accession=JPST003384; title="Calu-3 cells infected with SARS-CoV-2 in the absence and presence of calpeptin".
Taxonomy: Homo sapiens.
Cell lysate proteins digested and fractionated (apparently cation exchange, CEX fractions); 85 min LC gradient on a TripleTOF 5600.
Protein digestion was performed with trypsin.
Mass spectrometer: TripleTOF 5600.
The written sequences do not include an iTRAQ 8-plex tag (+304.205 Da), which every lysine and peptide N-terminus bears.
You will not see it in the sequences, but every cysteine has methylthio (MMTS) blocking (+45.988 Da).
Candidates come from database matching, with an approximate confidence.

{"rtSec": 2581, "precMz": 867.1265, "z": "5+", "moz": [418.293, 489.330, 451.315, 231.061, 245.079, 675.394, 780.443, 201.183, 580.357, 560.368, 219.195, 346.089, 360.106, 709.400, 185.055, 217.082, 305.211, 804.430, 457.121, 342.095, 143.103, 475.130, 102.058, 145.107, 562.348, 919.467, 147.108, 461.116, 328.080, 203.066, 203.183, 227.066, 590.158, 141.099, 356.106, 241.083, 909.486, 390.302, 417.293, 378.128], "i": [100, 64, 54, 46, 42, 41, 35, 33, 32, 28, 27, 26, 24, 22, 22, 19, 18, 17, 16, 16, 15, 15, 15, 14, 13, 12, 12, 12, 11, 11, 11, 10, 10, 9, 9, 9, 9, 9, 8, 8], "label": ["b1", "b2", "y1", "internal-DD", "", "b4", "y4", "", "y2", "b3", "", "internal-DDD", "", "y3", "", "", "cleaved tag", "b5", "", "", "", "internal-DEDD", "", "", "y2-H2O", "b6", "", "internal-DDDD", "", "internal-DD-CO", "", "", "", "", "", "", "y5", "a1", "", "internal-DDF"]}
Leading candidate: LAADEDDDDDDEEDDDEDDDDDDFDDEEAEEK, 90%
Chemical formula: C156[13C]14H243N39[15N]2O91; Calculated mass: 4330.6058 Da; Intensity explained: 63%; Cleavages seen: 11 of 31; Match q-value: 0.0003; Protein match: Nucleophosmin (NPM1, P06748); Protein positions: 158-189; Species: Homo sapiens; Neutral mass: 4330.596 Da